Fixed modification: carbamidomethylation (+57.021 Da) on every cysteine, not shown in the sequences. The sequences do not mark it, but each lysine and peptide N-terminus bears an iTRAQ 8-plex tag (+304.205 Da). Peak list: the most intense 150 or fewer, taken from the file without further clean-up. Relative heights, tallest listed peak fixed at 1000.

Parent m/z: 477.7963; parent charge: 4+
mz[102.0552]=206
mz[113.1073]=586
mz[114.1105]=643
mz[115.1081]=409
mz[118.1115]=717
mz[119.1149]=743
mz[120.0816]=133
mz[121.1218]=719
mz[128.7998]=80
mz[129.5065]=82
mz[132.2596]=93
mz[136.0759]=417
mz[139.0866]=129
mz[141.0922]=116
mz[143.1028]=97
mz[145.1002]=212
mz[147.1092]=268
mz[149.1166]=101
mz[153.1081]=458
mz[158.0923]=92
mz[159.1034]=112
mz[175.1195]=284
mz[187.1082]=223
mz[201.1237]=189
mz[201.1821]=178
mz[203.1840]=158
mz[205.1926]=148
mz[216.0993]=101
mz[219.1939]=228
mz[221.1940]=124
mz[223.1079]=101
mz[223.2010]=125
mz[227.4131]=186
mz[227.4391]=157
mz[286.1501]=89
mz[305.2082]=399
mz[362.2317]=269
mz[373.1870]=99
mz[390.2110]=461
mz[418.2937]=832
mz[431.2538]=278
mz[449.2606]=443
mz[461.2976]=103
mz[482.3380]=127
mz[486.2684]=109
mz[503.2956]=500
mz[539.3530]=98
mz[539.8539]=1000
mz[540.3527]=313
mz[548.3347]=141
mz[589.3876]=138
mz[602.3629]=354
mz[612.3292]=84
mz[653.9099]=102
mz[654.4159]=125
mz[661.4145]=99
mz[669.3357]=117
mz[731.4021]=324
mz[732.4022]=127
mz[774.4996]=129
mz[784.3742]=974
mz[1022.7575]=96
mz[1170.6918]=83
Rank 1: LLKDVEVLSQR, probability 0.99
Chemical formula: C71[13C]14H150N22[15N]2O24 | Monoisotopic mass: 1907.1665 Da | Explained intensity: 55% | Order not shown by the fragments: L2-K3, S9-Q10
Fragment ions: {"175.1195": "y1", "390.2110": "y3", "503.2956": "y4", "602.3629": "y5", "731.4021": "y6", "418.2937": "b1", "482.3380": "b3^2+", "539.8539": "b4^2+", "589.3876": "b5^2+", "653.9099": "b6^2+", "158.0923": "y1-NH3", "286.1501": "y2-NH3", "373.1870": "y3-NH3", "486.2684": "y4-NH3", "661.4145": "internal LKD", "102.0552": "Imm-E", "113.1073": "reporter", "114.1105": "reporter", "115.1081": "reporter", "118.1115": "reporter", "119.1149": "reporter", "121.1218": "reporter", "540.3527": "b4^2+ M+1", "654.4159": "b6^2+ M+1", "732.4022": "y6 M+1"}

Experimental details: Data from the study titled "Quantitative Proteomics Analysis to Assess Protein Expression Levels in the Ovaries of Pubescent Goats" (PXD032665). This sample is of Capra hircus origin. Sample conditions: strain: Anhui white goat; material: ovary; itraq mix: prepubertal and pubertal ovaries. Peptides were produced with trypsin as the protease. Instrument used: Q Exactive HF.